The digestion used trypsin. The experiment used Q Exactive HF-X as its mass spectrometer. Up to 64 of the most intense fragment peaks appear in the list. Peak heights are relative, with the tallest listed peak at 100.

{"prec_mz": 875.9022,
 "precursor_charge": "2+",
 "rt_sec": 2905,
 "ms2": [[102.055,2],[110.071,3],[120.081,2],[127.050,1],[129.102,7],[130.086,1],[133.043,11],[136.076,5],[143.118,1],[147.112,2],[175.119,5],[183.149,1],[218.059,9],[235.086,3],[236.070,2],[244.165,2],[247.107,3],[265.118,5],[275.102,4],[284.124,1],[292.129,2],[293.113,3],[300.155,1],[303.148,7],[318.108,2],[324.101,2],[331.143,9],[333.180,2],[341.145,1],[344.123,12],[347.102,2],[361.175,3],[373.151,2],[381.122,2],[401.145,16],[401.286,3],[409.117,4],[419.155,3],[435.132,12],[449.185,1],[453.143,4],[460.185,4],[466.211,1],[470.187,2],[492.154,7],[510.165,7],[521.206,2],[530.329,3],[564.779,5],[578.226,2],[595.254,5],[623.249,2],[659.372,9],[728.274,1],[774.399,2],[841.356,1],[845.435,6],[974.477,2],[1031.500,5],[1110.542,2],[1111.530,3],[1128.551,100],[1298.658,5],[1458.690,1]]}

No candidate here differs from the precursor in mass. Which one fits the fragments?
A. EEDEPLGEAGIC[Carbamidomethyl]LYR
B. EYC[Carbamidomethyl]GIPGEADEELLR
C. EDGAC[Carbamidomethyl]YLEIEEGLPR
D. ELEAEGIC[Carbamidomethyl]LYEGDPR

Answer: B

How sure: 0.99
Ion assignments: 102.055 (a1), 133.043 (imm(C(cam))), 136.076 (imm(Y)), 175.119 (y1), 218.059 (internal C[Carbamidomethyl]G), 265.118 (a2), 275.102 (b2-H2O), 284.124 (internal PGE), 293.113 (b2), 324.101 (internal YC[Carbamidomethyl]), 331.143 (internal C[Carbamidomethyl]GI), 381.122 (internal YC[Carbamidomethyl]G), 401.286 (y3), 435.132 (b3-H2O), 453.143 (b3), 470.187 (internal PGEAD), 492.154 (b4-H2O), 510.165 (b4), 530.329 (y4), 564.779 (y10 2+), 595.254 (a5), 623.249 (b5), 659.372 (y5), 774.399 (y6), 845.435 (y7), 974.477 (y8), 1031.500 (y9), 1110.542 (y10-H2O), 1111.530 (y10-NH3), 1128.551 (y10), 1298.658 (y12), 1458.690 (y13)